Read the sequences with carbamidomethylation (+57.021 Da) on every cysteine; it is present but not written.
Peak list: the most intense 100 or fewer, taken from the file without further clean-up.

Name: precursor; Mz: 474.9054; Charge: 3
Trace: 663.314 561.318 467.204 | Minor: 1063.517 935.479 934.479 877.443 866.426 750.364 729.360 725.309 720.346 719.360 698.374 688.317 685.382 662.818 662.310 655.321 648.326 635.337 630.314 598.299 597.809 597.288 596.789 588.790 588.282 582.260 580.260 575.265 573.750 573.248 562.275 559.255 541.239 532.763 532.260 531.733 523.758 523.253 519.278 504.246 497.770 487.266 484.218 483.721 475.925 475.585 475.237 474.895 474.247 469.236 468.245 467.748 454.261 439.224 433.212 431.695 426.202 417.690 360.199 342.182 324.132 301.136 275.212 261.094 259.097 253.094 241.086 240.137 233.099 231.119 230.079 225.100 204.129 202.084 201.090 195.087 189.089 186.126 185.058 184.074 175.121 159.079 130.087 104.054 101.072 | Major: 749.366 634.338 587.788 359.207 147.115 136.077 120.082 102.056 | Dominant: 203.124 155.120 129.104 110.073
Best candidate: VMEEGKDFQPSR [0.90]
Calculated monoisotopic mass: 1421.6609 Da
Mass error: +23.5 ppm
Cleavages seen: 10 of 11
Precursor neutral mass: 1421.694 Da
Fragment assignments:
y1 175.12
y3 359.21
y4 487.27
y5 634.34
y6 749.37
y7 877.44
y8 934.48
y8++ 467.75
y9 1063.52
y9++ 532.26
y10++ 596.79
y11++ 662.31
b2 231.12
y3-NH3 342.18
y9-H2O++ 523.25
y10-H2O++ 587.79
y10-NH3++ 588.28
a2 203.12
precursor+++ 474.90
Imm-Q 101.07
Imm-E 102.06
Imm-M 104.05
Imm-F 120.08
a2 iso1 204.13
y8++ iso1 468.25
y9-H2O++ iso1 523.76
y9++ iso1 532.76
y10++ iso1 597.29
y5 iso1 635.34
y6 iso1 750.36
y8 iso1 935.48

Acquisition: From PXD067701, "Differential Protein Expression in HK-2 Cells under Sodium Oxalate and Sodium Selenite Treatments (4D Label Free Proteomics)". The sample was taken from Homo sapiens. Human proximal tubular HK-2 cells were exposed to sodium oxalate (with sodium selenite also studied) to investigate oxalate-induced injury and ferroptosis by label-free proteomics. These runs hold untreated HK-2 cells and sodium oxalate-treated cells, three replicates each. Recorded for this sample: strain: HK-2; material: cells. Proteins were cut into peptides with trypsin. Instrument = Q Exactive; fragmentation = HCD.